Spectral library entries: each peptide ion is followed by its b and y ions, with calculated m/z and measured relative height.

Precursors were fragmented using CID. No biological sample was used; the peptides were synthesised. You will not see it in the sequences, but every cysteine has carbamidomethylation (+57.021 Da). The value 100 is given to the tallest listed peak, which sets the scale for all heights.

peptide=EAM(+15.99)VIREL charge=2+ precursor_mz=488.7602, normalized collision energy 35
201.087 3 b2
261.145 36 y2
348.122 5 b3
388.720 15 y6^2
417.246 100 y3
423.213 32 b7^2
424.239 14 y7^2
447.191 9 b4
530.330 53 y4
560.275 6 b5
629.398 21 y5
716.376 5 b6
776.433 5 y6
845.419 5 b7

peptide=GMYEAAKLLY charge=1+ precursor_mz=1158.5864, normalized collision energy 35
536.344 5 y4
552.212 5 b5
607.381 3 y5
623.249 19 b6
678.419 3 y6
751.344 8 b7
807.461 2 y7
864.428 78 b8
970.524 1 y8
977.512 100 b9

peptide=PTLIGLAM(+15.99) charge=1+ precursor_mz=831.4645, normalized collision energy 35
237.090 3 y2
312.192 11 b3
350.174 3 y3
407.196 29 y4
425.276 18 b4
482.297 30 b5
520.280 31 y5
595.381 89 b6
633.364 20 y6
666.419 100 b7
734.412 2 y7

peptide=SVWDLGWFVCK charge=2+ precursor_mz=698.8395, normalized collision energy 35
307.143 14 y2
373.187 2 b3
406.212 13 y3
488.214 6 b4
553.280 38 y4
601.298 19 b5
605.789 100 y9^2
655.324 2 y10^2
658.320 15 b6
739.360 18 y5
796.381 58 y6
844.399 23 b7
909.465 12 y7
991.467 10 b8
1024.492 17 y8
1090.536 16 b9
1210.571 19 y9
1250.566 11 b10

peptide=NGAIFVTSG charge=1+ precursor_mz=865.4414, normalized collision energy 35
243.109 2 b3
356.193 7 b4
363.187 2 y4
503.261 23 b5
510.256 32 y5
602.330 100 b6
623.340 8 y6
694.377 3 y7
703.377 58 b7
751.398 2 y8
790.409 58 b8

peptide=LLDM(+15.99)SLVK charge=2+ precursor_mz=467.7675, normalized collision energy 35
147.113 3 y1
227.175 22 b2
246.181 2 y2
342.202 2 b3
354.683 2 y6^2
411.225 5 y7^2
446.297 4 y4
593.333 4 y5
689.354 2 b6
708.360 100 y6
788.422 6 b7
821.444 9 y7

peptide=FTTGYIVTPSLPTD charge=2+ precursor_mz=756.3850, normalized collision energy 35
235.092 1 y2
332.145 13 y3
445.229 1 y4
532.261 2 y5
570.256 8 b5
629.314 67 y6
683.340 13 b6
730.362 100 y7
782.408 57 b7
829.430 16 y8
883.456 45 b8
942.514 10 y9
980.509 2 b9
1067.541 6 b10
1162.599 3 y11
1180.625 24 b11
1277.678 1 b12

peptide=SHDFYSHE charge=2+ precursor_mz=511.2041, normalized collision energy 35
225.098 50 b2
437.678 100 b7^2
467.688 17 y7^2
682.283 17 y5
797.310 50 y6

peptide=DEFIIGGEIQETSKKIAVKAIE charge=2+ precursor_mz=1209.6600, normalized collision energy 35
392.145 10 b3
460.277 12 y4
505.229 12 b4
559.345 6 y5
618.313 5 b5
630.382 8 y6
658.893 1 y12^2
675.335 2 b6
722.922 2 y13^2
732.356 2 b7
743.466 4 y7
779.464 2 y14^2
838.430 2 b15^2
843.985 2 y15^2
861.399 19 b8
871.561 8 y8
872.496 6 y16^2
894.973 5 b16^2
901.007 14 y17^2
930.491 4 b17^2
957.549 15 y18^2
974.483 14 b9
980.025 9 b18^2
999.656 4 y9
1014.091 15 y19^2
1044.073 47 b19^2
1079.591 39 b20^2
1086.688 7 y10
1087.625 17 y20^2
1102.542 4 b10
1136.133 100 b21^2
1152.146 55 y21^2
1187.736 16 y11
1231.584 10 b11
1316.778 6 y12
1332.632 3 b12
1419.664 2 b13
1444.837 31 y13
1547.759 2 b14
1557.921 14 y14
1675.854 10 b15
1686.964 3 y15
1743.985 5 y16
1788.938 11 b16
1801.007 20 y17
1859.975 9 b17
1914.091 5 y18
1959.043 15 b18

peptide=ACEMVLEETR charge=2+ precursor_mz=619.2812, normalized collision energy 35
232.075 17 b2
276.167 12 y2
361.118 17 b3
405.209 24 y3
492.158 18 b4
503.747 1 y8^2
534.252 52 y4
583.763 12 y9^2
591.227 47 b5
647.336 100 y5
704.311 31 b6
746.404 44 y6
833.353 19 b7
877.445 38 y7
962.396 11 b8
1006.487 58 y8
1063.443 5 b9